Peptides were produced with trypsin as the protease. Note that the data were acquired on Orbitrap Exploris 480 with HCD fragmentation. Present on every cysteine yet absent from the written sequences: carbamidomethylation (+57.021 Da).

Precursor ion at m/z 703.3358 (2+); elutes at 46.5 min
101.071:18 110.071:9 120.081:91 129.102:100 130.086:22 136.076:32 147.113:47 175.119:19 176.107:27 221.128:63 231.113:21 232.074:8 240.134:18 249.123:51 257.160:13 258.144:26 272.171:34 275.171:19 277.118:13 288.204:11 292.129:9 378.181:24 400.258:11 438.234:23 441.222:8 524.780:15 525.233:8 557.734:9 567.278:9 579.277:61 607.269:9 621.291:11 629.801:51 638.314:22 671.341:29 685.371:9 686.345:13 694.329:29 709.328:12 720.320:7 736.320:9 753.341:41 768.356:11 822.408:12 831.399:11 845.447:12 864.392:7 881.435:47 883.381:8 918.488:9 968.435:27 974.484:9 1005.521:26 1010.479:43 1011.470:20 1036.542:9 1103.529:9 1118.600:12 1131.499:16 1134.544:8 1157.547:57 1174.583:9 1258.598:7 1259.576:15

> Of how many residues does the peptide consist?
11 residues long.

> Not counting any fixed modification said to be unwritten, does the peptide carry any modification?
None.

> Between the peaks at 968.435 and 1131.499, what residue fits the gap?
For a gap of 163.064, the match is tyrosine (Y), with residue mass 163.063.

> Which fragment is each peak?
y(1) +K 147.113
y(2) +Q 275.171
y(3) +Y 438.234
y(4) +E 567.278
y(5) +A 638.314
y(6) +D 753.341
y(7) +K 881.435
y(7)^2 441.222
y(8) +E 1010.479
y(9) +F 1157.547
y(9)^2 579.277
y(10) +T 1258.598
y(10)^2 629.801
b(2) +FT 249.123
b(4) +FE 525.233
b(6) +KD 768.356
b(8) +AE 968.435
b(9) +Y 1131.499
y(1)-18 129.102
y(1)-17 130.086
y(2)-18 257.160
y(2)-17 258.144
y(5)-17 621.291
y(6)-17 736.320
b(2)-18 231.113
b(3)-18 378.181
b(9)-17^2 557.734
a(2) 221.128
prec-18^2 694.329
internal FE 277.118
internal YQ 292.129
imm(Q) 101.071
imm(F) 120.081
imm(Y) 136.076

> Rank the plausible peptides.
FTFEKDAEYQK (confidence 99%)
Another precursor seems to contribute: GTKLSTSVDGALGAK (2+, m/z 702.89): b(4) 400.258, y(10) 918.488, y(11) 1005.521, y(12) 1118.600